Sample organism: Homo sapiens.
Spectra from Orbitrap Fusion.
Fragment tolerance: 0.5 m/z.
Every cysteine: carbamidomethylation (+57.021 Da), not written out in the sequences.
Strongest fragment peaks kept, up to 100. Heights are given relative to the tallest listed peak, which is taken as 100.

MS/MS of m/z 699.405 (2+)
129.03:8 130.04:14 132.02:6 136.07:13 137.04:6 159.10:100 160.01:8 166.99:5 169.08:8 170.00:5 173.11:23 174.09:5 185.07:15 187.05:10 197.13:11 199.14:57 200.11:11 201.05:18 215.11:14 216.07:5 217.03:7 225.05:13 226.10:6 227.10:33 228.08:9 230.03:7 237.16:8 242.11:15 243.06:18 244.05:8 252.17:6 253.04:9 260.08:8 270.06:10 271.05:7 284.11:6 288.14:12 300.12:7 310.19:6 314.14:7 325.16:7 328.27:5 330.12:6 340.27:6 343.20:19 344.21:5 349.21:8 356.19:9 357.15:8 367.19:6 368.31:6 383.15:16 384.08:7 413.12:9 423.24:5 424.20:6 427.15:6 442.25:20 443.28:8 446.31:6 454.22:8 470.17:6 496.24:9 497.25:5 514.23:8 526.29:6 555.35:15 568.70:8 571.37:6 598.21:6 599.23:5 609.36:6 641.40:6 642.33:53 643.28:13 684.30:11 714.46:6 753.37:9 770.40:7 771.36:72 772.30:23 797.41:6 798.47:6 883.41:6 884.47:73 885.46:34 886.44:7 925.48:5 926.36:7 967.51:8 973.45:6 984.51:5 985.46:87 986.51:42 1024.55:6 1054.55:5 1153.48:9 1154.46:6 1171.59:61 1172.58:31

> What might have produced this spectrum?
1. LLWTLESLVTGR[Label:13C(6)15N(4)] 99%

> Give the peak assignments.
185.07 [y1]; 242.11 [y2]; 343.20 [y3]; 442.25 [y4]; 555.35 [y5]; 642.33 [y6]; 771.36 [y7]; 884.47 [y8]; 985.46 [y9]; 1171.59 [y10]; 227.10 [b2]; 413.12 [b3]; 514.23 [b4]; 166.99 [y1-H2O]; 225.05 [y2-NH3]; 325.16 [y3-H2O]; 424.20 [y4-H2O]; 753.37 [y7-H2O]; 967.51 [y9-H2O]; 496.24 [b4-H2O]; 609.36 [b5-H2O]; 199.14 [a2]; 159.10 [W immonium]; 443.28 [y4 isotope]; 643.28 [y6 isotope]; 772.30 [y7 isotope]; 885.46 [y8 isotope]; 986.51 [y9 isotope]; 1172.58 [y10 isotope]

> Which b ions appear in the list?
b2, b3 and b4.

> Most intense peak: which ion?
The peak at m/z 159.10 comes from W immonium, that is, the immonium ion of tryptophan.